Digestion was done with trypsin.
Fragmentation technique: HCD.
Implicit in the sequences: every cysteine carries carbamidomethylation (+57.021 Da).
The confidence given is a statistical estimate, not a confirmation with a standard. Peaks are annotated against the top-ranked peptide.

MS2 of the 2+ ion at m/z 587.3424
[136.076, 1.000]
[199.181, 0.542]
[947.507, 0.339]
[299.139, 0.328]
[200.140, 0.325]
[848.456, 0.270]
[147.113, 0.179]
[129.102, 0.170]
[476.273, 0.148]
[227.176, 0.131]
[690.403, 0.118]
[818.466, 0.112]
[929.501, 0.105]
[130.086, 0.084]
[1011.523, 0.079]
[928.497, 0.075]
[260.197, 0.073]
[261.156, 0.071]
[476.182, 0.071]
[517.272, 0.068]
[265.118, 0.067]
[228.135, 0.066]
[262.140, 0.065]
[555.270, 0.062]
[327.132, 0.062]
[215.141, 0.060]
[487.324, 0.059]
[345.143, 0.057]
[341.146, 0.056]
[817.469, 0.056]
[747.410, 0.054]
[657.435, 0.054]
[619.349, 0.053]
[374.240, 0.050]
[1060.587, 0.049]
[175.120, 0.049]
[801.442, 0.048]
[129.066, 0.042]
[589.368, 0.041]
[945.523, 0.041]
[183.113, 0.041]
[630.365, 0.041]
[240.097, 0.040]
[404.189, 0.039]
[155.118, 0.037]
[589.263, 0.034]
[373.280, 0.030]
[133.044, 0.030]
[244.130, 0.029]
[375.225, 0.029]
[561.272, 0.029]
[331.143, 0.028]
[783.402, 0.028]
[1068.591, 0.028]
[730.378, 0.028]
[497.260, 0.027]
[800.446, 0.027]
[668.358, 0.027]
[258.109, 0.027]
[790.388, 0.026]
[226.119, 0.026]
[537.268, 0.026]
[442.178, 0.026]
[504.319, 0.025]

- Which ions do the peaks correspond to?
  y1 at 147.113; y2 at 262.140; y3 at 375.225; y4 at 476.273; y6 at 690.403; y7 at 818.466; y8 at 947.507; y9 at 1060.587; b2 at 227.176; y1-H2O at 129.102; y1-NH3 at 130.086; y2-H2O at 244.130; y7-H2O at 800.446; y7-NH3 at 801.442; y8-H2O at 929.501; a2 at 199.181

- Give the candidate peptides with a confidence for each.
  #1 LIEQTITLDK, probability 99%
Looks chimeric with: YYTQDMIIK [z=2] - y2 at 260.197; b2 at 327.132; y3 at 373.280; y4 at 504.319; y5 at 619.349; y6 at 747.410; y7 at 848.456; y8 at 1011.523